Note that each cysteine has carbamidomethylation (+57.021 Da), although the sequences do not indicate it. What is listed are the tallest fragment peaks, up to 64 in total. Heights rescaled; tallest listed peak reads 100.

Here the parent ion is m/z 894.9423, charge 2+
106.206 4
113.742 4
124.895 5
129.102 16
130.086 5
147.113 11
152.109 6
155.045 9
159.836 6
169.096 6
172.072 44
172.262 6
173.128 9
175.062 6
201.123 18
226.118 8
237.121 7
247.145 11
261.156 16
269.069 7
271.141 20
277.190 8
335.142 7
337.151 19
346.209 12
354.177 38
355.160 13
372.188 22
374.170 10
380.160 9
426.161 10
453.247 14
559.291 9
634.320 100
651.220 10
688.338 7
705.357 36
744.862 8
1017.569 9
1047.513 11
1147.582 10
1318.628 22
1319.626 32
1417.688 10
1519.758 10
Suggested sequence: GNVTVGDVNDIAPFENK, very strong
Theoretical neutral mass: 1787.8690 Da
Intensity explained: 70%
Bond coverage: 9 of 16
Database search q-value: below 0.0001
Stretches of unproven order: G1-N2, G6-V8, N9-I11, P13-E15
Fragment ions:
106.206 4 none
113.742 4 none
124.895 5 none
129.102 16 y1-H2O+
130.086 5 y1-NH3+
147.113 11 y1+
152.109 6 none
155.045 9 b2-NH3+
159.836 6 none
169.096 6 internal AP
172.072 44 b2+
172.262 6 none
173.128 9 internal VT-CO
175.062 6 none
201.123 18 internal VT
226.118 8 none
237.121 7 none
247.145 11 none
261.156 16 y2+
269.069 7 none
271.141 20 b3+
277.190 8 none
335.142 7 none
337.151 19 none
346.209 12 none
354.177 38 b4-H2O+
355.160 13 b4-NH3+
372.188 22 b4+
374.170 10 internal PFE
380.160 9 none
426.161 10 none
453.247 14 b5-H2O+
559.291 9 none
634.320 100 y5+
651.220 10 none
688.338 7 none
705.357 36 y6+
744.862 8 none
1017.569 9 none
1047.513 11 y9+
1147.582 10 none
1318.628 22 y12+
1319.626 32 y12+ 13C
1417.688 10 y13+
1519.758 10 none

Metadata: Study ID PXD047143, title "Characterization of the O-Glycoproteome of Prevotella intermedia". Derived from Prevotella intermedia ATCC 25611 = DSM 20706. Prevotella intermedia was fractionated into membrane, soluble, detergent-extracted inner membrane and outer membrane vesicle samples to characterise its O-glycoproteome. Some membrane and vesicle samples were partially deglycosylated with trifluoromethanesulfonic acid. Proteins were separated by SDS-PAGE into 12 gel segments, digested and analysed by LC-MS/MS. Sample conditions: strain: ATCC 25611. Protein cleavage by trypsin. Spectra from Orbitrap Fusion Lumos.